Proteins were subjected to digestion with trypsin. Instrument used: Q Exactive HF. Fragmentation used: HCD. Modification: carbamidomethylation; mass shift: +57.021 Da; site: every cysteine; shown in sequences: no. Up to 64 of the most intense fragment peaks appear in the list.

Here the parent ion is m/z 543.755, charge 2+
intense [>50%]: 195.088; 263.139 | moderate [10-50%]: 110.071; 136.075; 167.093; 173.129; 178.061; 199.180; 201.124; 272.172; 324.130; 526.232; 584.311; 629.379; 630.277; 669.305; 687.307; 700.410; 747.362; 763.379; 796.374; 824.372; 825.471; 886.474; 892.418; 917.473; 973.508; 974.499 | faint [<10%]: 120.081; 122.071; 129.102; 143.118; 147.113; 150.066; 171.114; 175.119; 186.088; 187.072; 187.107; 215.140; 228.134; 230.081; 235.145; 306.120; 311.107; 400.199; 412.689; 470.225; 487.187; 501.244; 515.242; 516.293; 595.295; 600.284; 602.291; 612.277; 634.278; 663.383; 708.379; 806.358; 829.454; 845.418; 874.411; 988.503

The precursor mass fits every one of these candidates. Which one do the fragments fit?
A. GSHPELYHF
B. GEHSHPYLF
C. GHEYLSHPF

The answer is GHEYLSHPF, option C. b and y ions with a match: 1 for A, 4 for B and 12 for C.

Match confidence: confident, 99%
Matched peaks: {"263.139": "y2+ +PF", "400.199": "y3+ +H", "763.379": "y6+ +YLS", "892.418": "y7+ +E", "515.242": "y8++ +H", "195.088": "b2+ +GH", "324.130": "b3+ +E", "487.187": "b4+ +Y", "600.284": "b5+ +L", "687.307": "b6+ +S", "824.372": "b7+ +H", "412.689": "b7++", "874.411": "y7-H2O+", "306.120": "b3-H2O+", "669.305": "b6-H2O+", "806.358": "b7-H2O+", "167.093": "a2+", "796.374": "a7+", "173.129": "internal-LS-CO", "201.124": "internal-LS", "501.244": "internal-YLSH", "110.071": "imm. H", "120.081": "imm. F", "136.075": "imm. Y"}